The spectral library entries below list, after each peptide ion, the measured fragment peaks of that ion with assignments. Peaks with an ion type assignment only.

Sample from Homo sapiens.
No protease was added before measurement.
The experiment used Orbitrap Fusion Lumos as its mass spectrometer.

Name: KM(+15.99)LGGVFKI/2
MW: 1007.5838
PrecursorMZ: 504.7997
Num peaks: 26
120.081 11 Imm-F
132.102 2 y1
212.140 5 b2-CH4SO
243.171 2 y2-NH3
260.198 14 y2
276.139 3 b2
327.204 2 int LGGV
389.223 2 b3
407.267 5 y3
446.244 2 b4
495.796 4 parent-H2O++
538.337 8 b6-CH4SO
574.341 4 a6
585.308 2 b6-NH3
602.336 24 b6
620.379 7 y6
685.406 23 b7-CH4SO
721.410 8 a7
731.394 3 b7-H2O
733.464 15 y7
749.404 48 b7
813.501 3 b8-CH4SO
816.501 11 y8-CH4SO
877.499 5 b8
880.500 14 y8
1008.595 100 parent
Estimated probability: 99%

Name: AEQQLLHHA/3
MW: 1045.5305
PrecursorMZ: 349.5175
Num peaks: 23
101.071 14 Imm-Q
102.055 26 Imm-E
110.072 56 Imm-H
173.093 50 a2
201.087 17 b2
209.104 10 y2-H2O
227.115 100 y2
240.098 43 int EQ-H2O
247.131 8 int HH-CO
251.151 11 int LH
257.125 10 int QQ
258.109 6 int EQ
275.126 32 int HH
364.174 60 y3
364.236 15 int LLH
388.210 14 int LHH
457.206 4 b4
477.258 37 y4
501.295 5 int LLHH
590.343 27 y5
701.376 37 y6-NH3
718.402 9 y6
829.437 16 y7-NH3
Estimated probability: 99%

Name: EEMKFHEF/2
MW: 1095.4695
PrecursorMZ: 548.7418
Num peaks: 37
102.055 14 a1
104.053 8 Imm-M
110.072 8 Imm-H
120.081 18 Imm-F
166.087 13 y1
231.098 32 a2
241.083 15 b2-H2O
259.093 25 b2
260.144 8 int MK
267.110 5 int HE
277.119 47 y2-H2O
285.136 12 int FH
295.130 7 y2
354.181 4 y5++
372.124 4 b3-H2O
413.231 6 int KFH
414.179 12 y3-H2O
432.190 26 y3
500.219 2 b4-H2O
542.274 10 int KFHE
544.272 9 int MKFH
561.248 3 y4-H2O
579.259 29 y4
647.289 21 b5-H2O
665.299 5 b5
707.354 36 y5
774.363 15 a6
784.348 92 b6-H2O
802.359 38 b6
820.384 6 y6-H2O
838.395 100 y6
903.407 13 a7
913.392 75 b7-H2O
931.403 72 b7
949.423 25 y7-H2O
967.438 17 y7
1096.481 89 parent
Estimated probability: 99%

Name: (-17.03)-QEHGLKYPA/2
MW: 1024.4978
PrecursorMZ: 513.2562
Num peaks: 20
110.072 8 Imm-H
136.076 6 Imm-Y
171.114 4 int GL
187.108 85 y2
350.148 3 a3
350.173 8 y3
378.143 11 b3
435.164 17 b4
462.273 8 int GLKY
478.268 3 y4
520.254 8 a5
548.249 22 b5
676.345 27 b6
785.435 15 y7
811.416 16 a7
821.399 62 b7-H2O
839.410 60 b7
908.467 16 a8
936.461 19 b8
1025.510 100 parent
Estimated probability: 99%

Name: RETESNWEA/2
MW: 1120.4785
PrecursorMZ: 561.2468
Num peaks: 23
102.055 9 Imm-E
159.092 37 Imm-W
201.088 21 y2-H2O
219.099 3 y2
286.153 1 b2
288.136 1 int WE-CO
316.131 4 int WE
387.200 2 b3
405.179 2 y3
443.198 4 b7-H2O++
516.243 10 b4
585.266 2 b5-H2O
603.276 8 b5
689.325 5 a6
699.309 3 b6-H2O
700.294 2 b6-NH3
717.320 100 b6
875.404 38 a7
885.383 1 b7-H2O
903.395 87 b7
1004.450 1 a8
1015.416 15 b8-NH3
1032.442 8 b8
Estimated probability: 99%

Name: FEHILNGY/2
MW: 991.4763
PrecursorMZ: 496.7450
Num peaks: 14
102.056 12 Imm-E
110.072 25 Imm-H
120.081 82 Imm-F
136.076 100 Imm-Y
182.082 84 y1
239.103 64 y2
249.124 12 a2
414.179 100 b3
499.268 16 a4
527.263 72 b4
640.347 42 b5
754.389 28 b6
811.412 28 b7
828.393 10 y7-NH3
Estimated probability: 99%